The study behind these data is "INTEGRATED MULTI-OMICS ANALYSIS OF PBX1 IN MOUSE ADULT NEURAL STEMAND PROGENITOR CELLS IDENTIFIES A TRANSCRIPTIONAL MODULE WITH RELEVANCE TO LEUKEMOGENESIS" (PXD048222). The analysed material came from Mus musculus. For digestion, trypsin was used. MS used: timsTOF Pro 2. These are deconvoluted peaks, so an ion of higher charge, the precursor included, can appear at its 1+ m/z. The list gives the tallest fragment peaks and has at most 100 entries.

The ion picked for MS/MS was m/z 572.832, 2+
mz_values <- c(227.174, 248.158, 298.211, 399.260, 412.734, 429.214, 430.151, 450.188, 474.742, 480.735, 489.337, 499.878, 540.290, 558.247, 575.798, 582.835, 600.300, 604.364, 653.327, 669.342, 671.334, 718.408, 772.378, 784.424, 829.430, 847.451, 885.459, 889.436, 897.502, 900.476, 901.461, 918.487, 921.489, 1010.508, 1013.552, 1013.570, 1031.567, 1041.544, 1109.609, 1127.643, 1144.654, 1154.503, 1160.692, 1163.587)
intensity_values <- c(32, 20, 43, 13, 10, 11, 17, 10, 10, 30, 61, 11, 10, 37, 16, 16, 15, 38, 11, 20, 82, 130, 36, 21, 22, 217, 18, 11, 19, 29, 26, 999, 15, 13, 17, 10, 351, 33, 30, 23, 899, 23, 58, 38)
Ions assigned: 227.17 b2 | 248.16 y2 | 298.21 b3 | 489.34 y4 | 604.36 y5 | 718.41 y6 | 784.42 b7 | 829.43 y7-H2O | 847.45 y7 | 897.50 b8 | 900.48 y8-H2O | 901.46 y8-NH3 | 918.49 y8 | 1013.57 y9-H2O | 1031.57 y9 | 1144.65 prec
ID: LLAENDKLTK
Estimated probability: 99%
Mods: none | Molecular formula: C50H89N13O17 | Matched intensity: 82% | Bond coverage: 8 of 9 | Source protein: Uveal autoantigen with coiled-coil domains and ankyrin repeats (Uaca, Q8CGB3) | Taxon: Mus musculus | Order not fixed by the main ion series: T9-K10